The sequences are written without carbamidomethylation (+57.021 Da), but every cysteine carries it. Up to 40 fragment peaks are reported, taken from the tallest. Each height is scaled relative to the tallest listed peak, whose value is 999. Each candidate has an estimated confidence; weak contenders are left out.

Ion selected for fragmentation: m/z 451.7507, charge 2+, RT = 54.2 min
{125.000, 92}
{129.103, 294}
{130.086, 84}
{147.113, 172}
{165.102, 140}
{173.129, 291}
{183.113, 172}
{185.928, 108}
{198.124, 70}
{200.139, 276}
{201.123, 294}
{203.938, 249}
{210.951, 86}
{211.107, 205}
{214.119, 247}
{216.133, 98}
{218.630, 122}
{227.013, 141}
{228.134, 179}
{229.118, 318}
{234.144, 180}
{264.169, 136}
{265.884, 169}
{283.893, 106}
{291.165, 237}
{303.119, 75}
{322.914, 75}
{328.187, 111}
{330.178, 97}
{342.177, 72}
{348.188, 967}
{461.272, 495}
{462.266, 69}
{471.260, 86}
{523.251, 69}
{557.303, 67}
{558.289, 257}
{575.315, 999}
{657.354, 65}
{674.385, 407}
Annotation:
y1-H2O 129.10
y1-NH3 130.09
y1 147.11
a2 201.12
b2-H2O 211.11
int. VN 214.12
b2 229.12
b3 328.19
y4 461.27
y5-H2O 557.30
y5-NH3 558.29
y5 575.32
y6-NH3 657.35
y6 674.39
ID: IDVNKEGK, 0.60; or something unlisted, 0.40
Precursor neutral mass: 901.487 Da

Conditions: Cleavage enzyme: trypsin. MS used: Q Exactive HF.